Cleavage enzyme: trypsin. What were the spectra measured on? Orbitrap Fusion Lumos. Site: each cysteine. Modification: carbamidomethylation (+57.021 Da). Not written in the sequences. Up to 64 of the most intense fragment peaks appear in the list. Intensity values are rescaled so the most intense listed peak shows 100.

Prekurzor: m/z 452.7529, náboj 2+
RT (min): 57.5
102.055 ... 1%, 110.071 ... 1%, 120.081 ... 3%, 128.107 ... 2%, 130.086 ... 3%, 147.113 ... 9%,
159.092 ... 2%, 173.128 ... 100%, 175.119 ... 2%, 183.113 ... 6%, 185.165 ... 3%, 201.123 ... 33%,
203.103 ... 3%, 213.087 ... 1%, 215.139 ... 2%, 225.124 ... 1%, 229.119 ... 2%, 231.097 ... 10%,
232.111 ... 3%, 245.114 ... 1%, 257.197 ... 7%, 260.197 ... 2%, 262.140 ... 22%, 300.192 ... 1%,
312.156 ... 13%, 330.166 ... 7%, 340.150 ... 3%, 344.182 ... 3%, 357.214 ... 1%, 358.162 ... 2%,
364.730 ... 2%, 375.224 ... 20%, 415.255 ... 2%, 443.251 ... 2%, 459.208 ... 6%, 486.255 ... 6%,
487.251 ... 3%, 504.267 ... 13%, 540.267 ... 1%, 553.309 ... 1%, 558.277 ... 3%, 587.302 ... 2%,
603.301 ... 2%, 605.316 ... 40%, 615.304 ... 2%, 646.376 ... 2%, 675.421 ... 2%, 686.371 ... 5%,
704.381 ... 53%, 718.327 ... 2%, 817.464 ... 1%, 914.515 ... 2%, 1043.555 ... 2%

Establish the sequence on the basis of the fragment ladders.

A precursor at m/z 452.7529 with charge 2+ means a neutral mass of 903.491 Da.

y ladder from the C-terminus, baseline water + proton = 19.018:
y1 147.113: +128.095 = K
y2 262.140: +115.027 = D
y3 375.224: +113.084 = L/I
y4 504.267: +129.043 = E
y5 605.316: +101.049 = T
y6 704.381: +99.065 = V
y7 817.464: +113.083 = L/I
Remainder from the last y ion to MH+: 87.03 = S

The b series is read from the N-terminus and starts from a proton (1.007):
b2 201.123: +200.116 = a gap (could be L/I + S, or T + V, in either order)
b3 300.192: +99.069 = V

The peptide SLVTELDK is the match, with a theoretical mass of 903.491 Da. The mass differences alone cannot distinguish L from I.

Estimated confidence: 99%
Matched peaks:
173.128,a2
704.381,y6
605.316,y5
201.123,b2
262.140,y2
375.224,y3
312.156,int VTE-H2O
504.267,y4
231.097,int TE
147.113,y1
330.166,int VTE
459.208,int TELD
486.255,y4-H2O
183.113,b2-H2O
686.371,y6-H2O
130.086,y1-NH3
203.103,int TE-CO
344.182,y6-NH3++
340.150,int ELD-H2O
587.302,y5-H2O
443.251,int LVTE
358.162,int ELD
229.119,int LD
102.055,imm. E
357.214,y3-H2O
300.192,b3
817.464,y7
213.087,int TE-H2O
245.114,y2-NH3